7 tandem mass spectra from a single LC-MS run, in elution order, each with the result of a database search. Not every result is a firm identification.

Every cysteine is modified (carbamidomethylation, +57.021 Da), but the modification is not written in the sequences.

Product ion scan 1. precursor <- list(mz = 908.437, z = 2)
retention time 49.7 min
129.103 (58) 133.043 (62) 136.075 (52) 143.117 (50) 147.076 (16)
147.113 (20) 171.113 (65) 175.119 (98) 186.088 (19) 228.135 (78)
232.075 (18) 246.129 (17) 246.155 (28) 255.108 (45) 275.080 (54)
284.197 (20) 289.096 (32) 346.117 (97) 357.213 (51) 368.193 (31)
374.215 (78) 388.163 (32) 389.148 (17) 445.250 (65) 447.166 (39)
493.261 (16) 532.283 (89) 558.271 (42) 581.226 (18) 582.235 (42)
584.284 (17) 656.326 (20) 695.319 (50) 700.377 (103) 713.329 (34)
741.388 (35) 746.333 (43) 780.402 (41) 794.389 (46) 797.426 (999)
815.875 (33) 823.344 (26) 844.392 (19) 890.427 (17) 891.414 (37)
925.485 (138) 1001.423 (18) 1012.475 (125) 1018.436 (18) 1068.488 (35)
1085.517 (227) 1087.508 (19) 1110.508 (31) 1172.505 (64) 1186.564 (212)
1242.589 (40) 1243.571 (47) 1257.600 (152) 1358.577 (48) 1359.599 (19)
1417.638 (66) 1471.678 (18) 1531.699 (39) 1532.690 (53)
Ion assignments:
175.12 y1+
246.16 y2+
374.22 y4+
445.25 y5+
532.28 y6+
700.38 y8+
797.43 y9+
925.49 y10+
1085.52 y11+
1186.56 y12+
1257.60 y13+
1417.64 y14+
171.11 b2+
284.20 b3+
558.27 b5+
1018.44 b9+
780.40 y9-NH3+
1068.49 y11-NH3+
713.33 b7-NH3+
1001.42 b9-NH3+
143.12 a2+
228.14 int(LN)
232.08 int(CA)
275.08 int(NC)
289.10 int(CQ)
346.12 int(NCA)
388.16 int(LNC)
447.17 int(NCAT)
133.04 imm. C(cam)
Call: GILNCATCQPPASAGAAR with an M+1 precursor
Match confidence: 99%
Backbone bonds with an ion: 14 of 17 | Protein match: VSP (GL50803_00113304, A8BP21) | Residues: 163-180 | Protein's organism: Giardia intestinalis | Neutral mass: 1814.859 Da (M+1 peak)

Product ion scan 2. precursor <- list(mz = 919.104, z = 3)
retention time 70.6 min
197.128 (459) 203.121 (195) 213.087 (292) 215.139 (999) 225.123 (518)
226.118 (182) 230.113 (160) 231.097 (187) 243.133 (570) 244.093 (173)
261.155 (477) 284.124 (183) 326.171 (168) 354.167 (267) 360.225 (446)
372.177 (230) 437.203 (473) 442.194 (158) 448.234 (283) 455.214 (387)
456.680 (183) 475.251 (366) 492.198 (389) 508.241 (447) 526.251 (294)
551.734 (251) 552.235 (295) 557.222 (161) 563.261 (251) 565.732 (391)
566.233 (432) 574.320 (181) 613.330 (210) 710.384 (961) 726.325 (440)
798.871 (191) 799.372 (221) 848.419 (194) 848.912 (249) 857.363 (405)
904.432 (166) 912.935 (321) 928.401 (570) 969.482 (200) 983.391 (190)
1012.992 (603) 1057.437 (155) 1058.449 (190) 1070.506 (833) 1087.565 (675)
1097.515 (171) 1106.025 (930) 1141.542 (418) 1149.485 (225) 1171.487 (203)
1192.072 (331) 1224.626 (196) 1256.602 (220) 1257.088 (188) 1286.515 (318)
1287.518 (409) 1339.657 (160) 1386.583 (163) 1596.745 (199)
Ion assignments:
261.16 y2+
360.23 y3+
475.25 y4+
574.32 y5+
1087.57 y10+
1224.63 y11+
1339.66 y12+
1596.75 y14+
798.87 y14++
848.42 y15++
912.94 y16++
969.48 y17++
1012.99 y18++
1070.51 y19++
1106.03 y20++
1141.54 y21++
1192.07 y22++
1256.60 y23++
243.13 b2+
372.18 b3+
904.43 y16-NH3++
1097.52 y20-NH3++
225.12 b2-H2O+
354.17 b3-H2O+
455.21 b4-H2O+
526.25 b5-H2O+
215.14 a2+
213.09 int(ET-H2O)
231.10 int(ET)
244.09 int(QD)
799.37 y14++ isotope
Call: ELETAADSLEVEQDHPESSIVDVNK with an M+1 precursor
Match confidence: 99%
Backbone bonds with an ion: 17 of 24 | Protein match: Uncharacterized protein (GL50803_0016768, A8BEI4) | Residues: 1819-1843 | Protein's organism: Giardia intestinalis | Neutral mass: 2754.290 Da (M+1 peak)

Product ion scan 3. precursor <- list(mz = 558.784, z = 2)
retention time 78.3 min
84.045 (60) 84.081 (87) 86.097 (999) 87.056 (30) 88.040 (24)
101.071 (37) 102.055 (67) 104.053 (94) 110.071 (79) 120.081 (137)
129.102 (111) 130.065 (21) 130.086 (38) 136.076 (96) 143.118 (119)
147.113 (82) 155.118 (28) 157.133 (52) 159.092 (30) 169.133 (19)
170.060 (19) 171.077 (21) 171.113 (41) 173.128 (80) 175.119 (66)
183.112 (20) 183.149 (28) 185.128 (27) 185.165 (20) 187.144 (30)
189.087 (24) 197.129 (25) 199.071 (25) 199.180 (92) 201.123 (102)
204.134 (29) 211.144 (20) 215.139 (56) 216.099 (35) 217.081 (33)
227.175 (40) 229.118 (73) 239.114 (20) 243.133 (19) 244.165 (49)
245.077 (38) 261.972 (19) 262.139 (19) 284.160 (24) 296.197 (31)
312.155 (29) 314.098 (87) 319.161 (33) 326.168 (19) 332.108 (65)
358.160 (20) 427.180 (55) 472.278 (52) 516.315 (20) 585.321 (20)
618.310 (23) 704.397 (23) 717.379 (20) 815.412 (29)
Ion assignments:
147.11 y1+
262.14 y2+
472.28 y4+
815.41 y7+
171.11 b2+
129.10 y1-H2O+
130.09 y1-NH3+
143.12 a2+
326.17 int(LDP)
84.08 imm. K-NH3
86.10 imm. L/I
88.04 imm. D
104.05 imm. M
Call: GLMDLDPIDK
Match confidence: 65%
Competing matches: something else (35%)
Neutral mass: 1115.553 Da

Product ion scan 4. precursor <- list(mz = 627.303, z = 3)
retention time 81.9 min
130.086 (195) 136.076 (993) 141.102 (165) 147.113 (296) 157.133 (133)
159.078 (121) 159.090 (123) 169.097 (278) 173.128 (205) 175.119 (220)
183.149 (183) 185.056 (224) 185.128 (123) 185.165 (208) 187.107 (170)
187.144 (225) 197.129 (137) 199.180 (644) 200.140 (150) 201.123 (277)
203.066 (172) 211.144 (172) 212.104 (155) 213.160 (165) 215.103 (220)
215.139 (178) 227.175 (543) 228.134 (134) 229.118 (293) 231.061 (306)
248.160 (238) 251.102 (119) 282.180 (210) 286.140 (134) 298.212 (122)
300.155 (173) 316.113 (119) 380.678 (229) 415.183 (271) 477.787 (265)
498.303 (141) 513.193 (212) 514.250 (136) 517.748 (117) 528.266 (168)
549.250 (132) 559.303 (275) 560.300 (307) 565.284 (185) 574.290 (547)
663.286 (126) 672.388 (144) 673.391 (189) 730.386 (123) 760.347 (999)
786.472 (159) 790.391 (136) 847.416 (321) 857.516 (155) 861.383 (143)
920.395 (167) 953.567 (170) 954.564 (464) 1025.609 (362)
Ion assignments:
147.11 y1+
248.16 y2+
549.25 y5+
663.29 y6+
760.35 y7+
380.68 y7++
215.10 b2+
286.14 b3+
415.18 b4+
514.25 b5+
130.09 y1-NH3+
187.11 a2+
300.16 int(AEV)
316.11 int(DAE)
513.19 int(PNADD)
136.08 imm. Y
Call: VDAEVLLDYTPNADDTK with an M+1 precursor
Match confidence: 99%
Backbone bonds with an ion: 9 of 16 | Protein match: Dynein intermediate chain (GL50803_006939, A8BT37) | Residues: 23-39 | Protein's organism: Giardia intestinalis | Neutral mass: 1878.887 Da (M+1 peak)

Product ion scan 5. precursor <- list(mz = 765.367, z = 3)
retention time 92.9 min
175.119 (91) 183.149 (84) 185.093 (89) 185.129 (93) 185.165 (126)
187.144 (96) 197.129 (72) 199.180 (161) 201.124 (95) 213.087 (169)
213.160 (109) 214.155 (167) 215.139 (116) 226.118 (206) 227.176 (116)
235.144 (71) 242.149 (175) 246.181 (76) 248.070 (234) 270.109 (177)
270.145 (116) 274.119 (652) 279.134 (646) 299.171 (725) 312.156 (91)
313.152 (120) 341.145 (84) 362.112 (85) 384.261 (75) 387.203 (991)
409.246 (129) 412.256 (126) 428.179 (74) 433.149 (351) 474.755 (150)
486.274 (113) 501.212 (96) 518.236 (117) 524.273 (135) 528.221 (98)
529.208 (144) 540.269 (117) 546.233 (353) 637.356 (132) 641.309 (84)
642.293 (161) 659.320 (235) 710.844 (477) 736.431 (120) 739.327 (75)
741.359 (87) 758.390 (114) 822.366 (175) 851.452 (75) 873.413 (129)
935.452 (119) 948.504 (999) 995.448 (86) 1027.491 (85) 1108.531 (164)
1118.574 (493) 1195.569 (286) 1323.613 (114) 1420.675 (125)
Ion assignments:
246.18 y2+
409.25 y3+
524.27 y4+
637.36 y5+
736.43 y6+
851.45 y7+
948.50 y8+
474.76 y8++
1108.53 y9+
1195.57 y10+
1323.61 y12+
1420.68 y13+
710.84 y13++
248.07 b2+
362.11 b3+
433.15 b4+
546.23 b5+
659.32 b6+
758.39 b7+
873.41 b8+
1027.49 b10+
528.22 b5-H2O+
529.21 b5-NH3+
641.31 b6-H2O+
642.29 b6-NH3+
741.36 b7-NH3+
518.24 a5+
185.09 int(DP-CO)
185.13 int(AL)
185.17 int(IV-CO)
199.18 int(LI-CO)
213.09 int(DP)
213.16 int(IV)
226.12 int(PGA)
227.18 int(LI)
270.11 int(DPG)
299.17 int(NAL)
312.16 int(VDP)
313.15 int(PGAS)
341.15 int(DPGA)
412.26 int(NALI)
540.27 int(PDVLD)
Call: SCNALIVDPGASCPDVLDYVK with an M+1 precursor
Match confidence: 99%
Backbone bonds with an ion: 18 of 20 | Protein match: Hydroxyacylglutathione hydrolase (GL50803_0015305, A8B798) | Residues: 25-45 | Protein's organism: Giardia intestinalis | Neutral mass: 2293.079 Da (M+1 peak)

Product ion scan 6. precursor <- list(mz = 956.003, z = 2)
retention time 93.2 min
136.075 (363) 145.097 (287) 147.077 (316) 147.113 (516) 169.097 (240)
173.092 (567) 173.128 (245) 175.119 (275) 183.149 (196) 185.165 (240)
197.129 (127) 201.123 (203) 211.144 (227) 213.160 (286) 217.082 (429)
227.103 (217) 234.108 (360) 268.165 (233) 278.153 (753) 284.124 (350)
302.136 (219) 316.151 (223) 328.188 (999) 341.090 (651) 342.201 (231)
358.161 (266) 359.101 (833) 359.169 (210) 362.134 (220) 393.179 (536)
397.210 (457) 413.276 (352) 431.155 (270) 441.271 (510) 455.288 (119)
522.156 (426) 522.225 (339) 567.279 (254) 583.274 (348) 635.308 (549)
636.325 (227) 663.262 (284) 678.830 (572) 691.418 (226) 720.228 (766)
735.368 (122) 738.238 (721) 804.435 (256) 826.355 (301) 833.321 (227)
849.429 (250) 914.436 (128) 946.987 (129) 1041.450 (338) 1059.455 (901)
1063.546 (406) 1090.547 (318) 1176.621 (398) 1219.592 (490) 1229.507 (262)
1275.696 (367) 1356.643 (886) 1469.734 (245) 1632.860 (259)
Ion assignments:
147.11 y1+
278.15 y2+
393.18 y3+
522.23 y4+
635.31 y5+
1090.55 y9+
1219.59 y10+
1356.64 y11+
678.83 y11++
1469.73 y12+
735.37 y12++
849.43 y14++
213.16 b2+
328.19 b3+
441.27 b4+
691.42 b6+
1063.55 b9+
1176.62 b10+
1275.70 b11+
1632.86 b14+
185.17 a2+
413.28 a4+
946.99 parent-NH3++
342.20 int(DLL)
358.16 int(LED)
455.29 int(ELVL)
Call: LVDLLHENELVLEDMK with an M+1 precursor
Match confidence: 99%
Backbone bonds with an ion: 13 of 15 | Protein match: Prefoldin subunit (GL50803_00112870, A8B4X7) | Residues: 29-44 | Protein's organism: Giardia intestinalis | Neutral mass: 1909.991 Da (M+1 peak)

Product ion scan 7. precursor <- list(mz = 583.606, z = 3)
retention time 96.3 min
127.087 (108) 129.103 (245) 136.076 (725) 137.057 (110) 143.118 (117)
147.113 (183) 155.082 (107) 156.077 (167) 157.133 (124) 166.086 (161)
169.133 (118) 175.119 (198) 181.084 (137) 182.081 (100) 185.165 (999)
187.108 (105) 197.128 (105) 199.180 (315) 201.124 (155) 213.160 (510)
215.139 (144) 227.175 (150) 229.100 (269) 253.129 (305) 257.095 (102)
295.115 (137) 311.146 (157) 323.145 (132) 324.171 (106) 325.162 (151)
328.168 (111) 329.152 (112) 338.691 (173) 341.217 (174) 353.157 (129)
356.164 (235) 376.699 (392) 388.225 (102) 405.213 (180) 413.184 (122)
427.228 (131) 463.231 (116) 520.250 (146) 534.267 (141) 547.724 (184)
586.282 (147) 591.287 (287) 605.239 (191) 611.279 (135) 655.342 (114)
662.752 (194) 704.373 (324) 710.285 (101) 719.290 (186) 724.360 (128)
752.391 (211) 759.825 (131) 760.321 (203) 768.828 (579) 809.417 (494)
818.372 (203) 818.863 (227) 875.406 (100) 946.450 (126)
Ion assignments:
175.12 y1+
605.24 y10++
662.75 y11++
719.29 y12++
768.83 y13++
213.16 b2+
710.29 y12-H2O++
759.83 y13-H2O++
760.32 y13-NH3++
185.17 a2+
136.08 imm. Y
Call: LVVLDDYICSGMGLR plus a calcium ion in place of two protons (+37.947 Da), site not determined
Match confidence: 30%
Competing matches: something else (70%)
Neutral mass: 1747.796 Da

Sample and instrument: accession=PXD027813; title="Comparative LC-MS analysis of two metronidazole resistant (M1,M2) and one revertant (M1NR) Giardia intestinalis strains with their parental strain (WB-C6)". The origin of the sample is Giardia lamblia ATCC 50803. Protein cleavage by trypsin. Spectra were recorded on Q Exactive Plus using HCD fragmentation.